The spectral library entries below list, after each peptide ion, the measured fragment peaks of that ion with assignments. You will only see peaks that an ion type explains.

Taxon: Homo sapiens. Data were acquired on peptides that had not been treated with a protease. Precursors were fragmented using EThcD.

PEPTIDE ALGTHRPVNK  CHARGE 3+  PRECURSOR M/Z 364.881
157.134	508	a2
454.761	619	y8^2+
482.276	999	c9^2+
497.287	486	c5
597.360	619	z5
734.419	260	z6
750.439	301	y6
849.505	921	c8
Confidence in the match: secure, 99%